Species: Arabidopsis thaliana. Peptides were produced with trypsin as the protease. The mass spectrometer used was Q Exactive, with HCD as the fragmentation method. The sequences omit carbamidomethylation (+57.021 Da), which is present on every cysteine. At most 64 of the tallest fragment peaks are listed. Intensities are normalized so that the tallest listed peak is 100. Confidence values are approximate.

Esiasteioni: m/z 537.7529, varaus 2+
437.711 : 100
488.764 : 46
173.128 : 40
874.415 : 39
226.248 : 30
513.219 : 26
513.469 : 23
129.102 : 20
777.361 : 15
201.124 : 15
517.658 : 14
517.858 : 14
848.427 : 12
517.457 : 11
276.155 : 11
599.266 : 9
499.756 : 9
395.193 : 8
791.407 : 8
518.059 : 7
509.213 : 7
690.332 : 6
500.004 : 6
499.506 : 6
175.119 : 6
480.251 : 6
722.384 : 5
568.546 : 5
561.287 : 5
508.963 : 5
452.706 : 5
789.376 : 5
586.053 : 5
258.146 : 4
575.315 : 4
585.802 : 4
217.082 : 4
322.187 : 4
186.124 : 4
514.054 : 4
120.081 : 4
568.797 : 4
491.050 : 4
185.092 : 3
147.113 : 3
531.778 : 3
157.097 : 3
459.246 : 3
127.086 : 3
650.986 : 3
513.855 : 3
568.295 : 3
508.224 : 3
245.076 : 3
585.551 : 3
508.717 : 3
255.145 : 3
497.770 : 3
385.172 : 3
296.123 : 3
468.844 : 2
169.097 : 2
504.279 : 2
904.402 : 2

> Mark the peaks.
175.119 = y1 | 504.279 = y4 | 575.315 = y5 | 722.384 = y6 | 186.124 = b2 | 791.407 = y7-98 | 848.427 = y8-98 | 169.097 = b2-17 | 255.145 = b3-98 | 488.764 = prec-98(2+) | 120.081 = immonium F

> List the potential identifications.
{"KGS[+79.9663]FALSER": "99%"}

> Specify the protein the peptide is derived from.
(thale cress) hypothetical protein (At5g54630, A0A5S9YE13), residues 186 to 194 (shared; other genes: 2).